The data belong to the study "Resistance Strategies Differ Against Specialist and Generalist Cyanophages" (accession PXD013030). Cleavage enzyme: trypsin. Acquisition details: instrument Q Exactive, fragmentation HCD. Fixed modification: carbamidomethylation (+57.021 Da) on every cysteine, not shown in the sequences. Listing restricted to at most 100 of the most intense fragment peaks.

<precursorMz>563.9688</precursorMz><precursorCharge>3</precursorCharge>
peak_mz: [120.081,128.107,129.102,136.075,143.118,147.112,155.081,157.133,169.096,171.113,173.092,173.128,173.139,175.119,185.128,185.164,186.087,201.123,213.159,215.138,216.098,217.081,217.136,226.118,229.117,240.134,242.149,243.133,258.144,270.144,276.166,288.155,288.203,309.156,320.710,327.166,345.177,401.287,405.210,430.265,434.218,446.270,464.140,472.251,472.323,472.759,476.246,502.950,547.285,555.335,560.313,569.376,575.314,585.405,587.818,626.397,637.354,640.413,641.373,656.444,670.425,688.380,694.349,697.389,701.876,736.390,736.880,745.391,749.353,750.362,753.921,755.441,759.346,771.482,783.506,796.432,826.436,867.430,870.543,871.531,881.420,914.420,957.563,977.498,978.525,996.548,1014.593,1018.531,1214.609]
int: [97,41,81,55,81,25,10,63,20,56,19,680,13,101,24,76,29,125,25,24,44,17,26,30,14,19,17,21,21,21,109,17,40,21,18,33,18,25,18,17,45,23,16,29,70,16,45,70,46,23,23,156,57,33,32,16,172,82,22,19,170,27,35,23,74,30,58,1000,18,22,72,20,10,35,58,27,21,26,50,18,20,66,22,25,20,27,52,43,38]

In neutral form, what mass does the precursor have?
1688.885 Da. Working: subtract the proton mass 1.00728 from the m/z, then multiply by 3.

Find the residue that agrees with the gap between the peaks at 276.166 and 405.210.
Peak-to-peak difference 129.044; matches glutamate (E), residue mass 129.043.

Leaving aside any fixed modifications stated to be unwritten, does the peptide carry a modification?
No.

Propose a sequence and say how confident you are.
- SISEVRPINFAAETR [0.99]

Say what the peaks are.
  120.081 imm(F)
  173.128 a2
  175.119 y1
  201.123 b2
  217.081 internal SE
  229.117 internal EV
  270.144 b3-H2O
  276.166 y2
  288.155 b3
  405.210 y3
  472.251 internal SEVR
  476.246 y4
  547.285 y5
  587.818 y10(2+)
  637.354 y11(2+)
  694.349 y6
  701.876 y12(2+)
  736.390 y13-H2O(2+)
  736.880 y13-NH3(2+)
  745.391 y13(2+)
  996.548 b9
  1018.531 y9

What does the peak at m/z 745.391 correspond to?
m/z 745.391: y13(2+), the last 13 residues (SEVRPINFAAETR), charge 2+.

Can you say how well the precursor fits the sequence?
Against the calculated m/z of 563.9688, the error is 0.0 ppm.

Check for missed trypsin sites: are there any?
No.